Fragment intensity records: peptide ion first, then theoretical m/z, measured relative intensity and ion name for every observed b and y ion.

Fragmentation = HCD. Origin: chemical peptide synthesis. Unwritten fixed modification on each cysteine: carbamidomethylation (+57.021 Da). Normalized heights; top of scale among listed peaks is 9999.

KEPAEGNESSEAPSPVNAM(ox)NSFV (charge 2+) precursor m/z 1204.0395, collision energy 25
258.145, Intensität 800 b2
265.155, Intensität 400 y2
426.235, Intensität 1200 b4
466.230, Intensität 800 y4
555.277, Intensität 1600 b5
612.299, Intensität 300 b6
613.265, Intensität 1500 y5
684.302, Intensität 1100 y6
726.342, Intensität 600 b7
798.345, Intensität 2900 y7
805.371, Intensität 200 b16^2+
855.384, Intensität 1800 b8
862.392, Intensität 200 b17^2+
897.911, Intensität 900 b18^2+
942.416, Intensität 1600 b9
971.428, Intensität 2099 b19^2+
994.466, Intensität 6298 y9
1028.450, Intensität 2700 b20^2+
1029.448, Intensität 1000 b10
1071.966, Intensität 4299 b21^2+
1081.498, Intensität 700 y10
1145.500, Intensität 4699 b22^2+
1158.491, Intensität 4599 b11
1178.551, Intensität 9999 y11
1229.528, Intensität 9198 b12
1249.588, Intensität 3000 y12
1326.581, Intensität 500 b13
1413.613, Intensität 2199 b14
1609.734, Intensität 500 b16

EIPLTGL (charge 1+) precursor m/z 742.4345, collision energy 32
132.102, Intensität 200 y1
189.123, Intensität 400 y2
243.134, Intensität 1000 b2
290.171, Intensität 3601 y3
340.187, Intensität 900 b3
403.255, Intensität 500 y4
453.271, Intensität 300 b4
500.308, Intensität 9999 y5
554.318, Intensität 200 b5

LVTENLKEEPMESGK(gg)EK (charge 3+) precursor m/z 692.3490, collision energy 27
147.113, Intensität 700 y1
213.160, Intensität 2700 b2
276.155, Intensität 300 y2
314.207, Intensität 300 b3
510.245, Intensität 1400 y8^2+
518.293, Intensität 200 y3
528.782, Intensität 200 b9^2+
557.293, Intensität 200 b5
575.315, Intensität 800 y4
577.309, Intensität 300 b10^2+
662.347, Intensität 2300 y5
703.335, Intensität 600 y11^2+
759.877, Intensität 400 y12^2+
791.389, Intensität 1800 y6
816.898, Intensität 1400 y13^2+
881.420, Intensität 1000 y14^2+
922.430, Intensität 800 y7
927.515, Intensität 200 b8
931.944, Intensität 9999 y15^2+
981.478, Intensität 1000 y16^2+
1019.483, Intensität 2099 y8
1056.557, Intensität 1000 b9
1148.525, Intensität 500 y9
1277.568, Intensität 600 y10
1405.663, Intensität 200 y11

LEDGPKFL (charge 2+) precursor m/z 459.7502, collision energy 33
132.102, Intensität 5400 y1
243.134, Intensität 7402 b2
279.170, Intensität 1999 y2
358.161, Intensität 1200 b3
407.265, Intensität 1400 y3
504.318, Intensität 3999 y4
561.340, Intensität 7299 y5
640.330, Intensität 900 b6
676.366, Intensität 9999 y6
787.398, Intensität 4399 b7
805.409, Intensität 6699 y7

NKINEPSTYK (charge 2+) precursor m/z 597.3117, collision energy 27
147.113, Intensität 1100 y1
243.145, Intensität 5698 b2
310.176, Intensität 1000 y2
356.229, Intensität 5097 b3
411.224, Intensität 400 y3
470.272, Intensität 500 b4
498.256, Intensität 200 y4
540.290, Intensität 3300 y9^2+
595.309, Intensität 5097 y5
599.315, Intensität 1800 b5
724.351, Intensität 1100 y6
783.400, Intensität 100 b7
838.394, Intensität 8700 y7
884.447, Intensität 500 b8
951.478, Intensität 9999 y8
1047.510, Intensität 600 b9